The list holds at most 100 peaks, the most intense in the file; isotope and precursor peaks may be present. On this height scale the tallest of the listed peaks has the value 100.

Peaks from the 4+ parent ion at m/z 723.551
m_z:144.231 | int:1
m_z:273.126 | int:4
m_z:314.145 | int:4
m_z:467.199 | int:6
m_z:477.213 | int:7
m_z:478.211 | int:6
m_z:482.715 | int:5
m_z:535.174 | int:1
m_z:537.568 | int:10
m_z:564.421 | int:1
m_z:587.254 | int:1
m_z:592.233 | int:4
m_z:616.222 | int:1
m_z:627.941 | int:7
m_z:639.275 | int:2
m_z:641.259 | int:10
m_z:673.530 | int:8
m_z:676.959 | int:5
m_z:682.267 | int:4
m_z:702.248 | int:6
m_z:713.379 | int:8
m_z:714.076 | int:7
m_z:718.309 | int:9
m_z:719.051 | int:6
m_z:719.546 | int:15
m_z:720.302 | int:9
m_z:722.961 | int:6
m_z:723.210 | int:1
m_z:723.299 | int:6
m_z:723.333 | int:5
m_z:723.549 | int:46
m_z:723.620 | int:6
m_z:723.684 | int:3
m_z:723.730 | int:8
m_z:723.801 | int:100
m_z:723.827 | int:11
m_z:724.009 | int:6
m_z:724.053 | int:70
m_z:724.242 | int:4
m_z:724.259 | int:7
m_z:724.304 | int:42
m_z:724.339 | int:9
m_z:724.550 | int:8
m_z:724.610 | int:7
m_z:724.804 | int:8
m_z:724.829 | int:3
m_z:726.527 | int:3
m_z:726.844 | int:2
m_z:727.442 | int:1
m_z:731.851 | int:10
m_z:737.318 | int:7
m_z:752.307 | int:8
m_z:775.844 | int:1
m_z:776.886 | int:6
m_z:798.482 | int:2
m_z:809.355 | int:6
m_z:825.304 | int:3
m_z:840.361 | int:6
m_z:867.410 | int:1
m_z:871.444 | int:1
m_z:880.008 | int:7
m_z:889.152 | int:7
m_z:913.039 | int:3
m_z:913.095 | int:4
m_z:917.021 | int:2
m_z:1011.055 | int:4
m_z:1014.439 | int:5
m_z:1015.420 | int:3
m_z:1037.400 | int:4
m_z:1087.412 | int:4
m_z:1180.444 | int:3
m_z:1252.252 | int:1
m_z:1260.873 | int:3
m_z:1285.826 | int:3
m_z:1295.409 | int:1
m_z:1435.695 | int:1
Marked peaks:
  314.15 y3
  477.21 y4
  592.23 y5
  1180.44 y13
  641.26 y14^2+
  639.28 b6
  482.72 b9^2+
  737.32 b14^2+
  537.57 b15^3+
  719.05 prec-18^4+
  723.55 prec^4+
Proposed peptide: HGDNSKSHTTSYGTHTGSGGGTGDDYGTH, fairly high
Formula: C116H167N39O49 | Calculated mass: 2890.1775 Da | Matched intensity: 17% | Cleavages seen: 8 of 28 | Protein match: Dehydrin DHN3 (DHN, A0A1S2Z0P8) | Protein positions: 61-89 | Species: Cicer arietinum | Neutral mass: 2890.175 Da | Order taken from the database: H1-K6, S7-T9, T10-T14, G17-D24, G27-H29

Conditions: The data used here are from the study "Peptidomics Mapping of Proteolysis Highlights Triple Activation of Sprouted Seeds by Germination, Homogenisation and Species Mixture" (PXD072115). These spectra were measured on timsTOF Pro.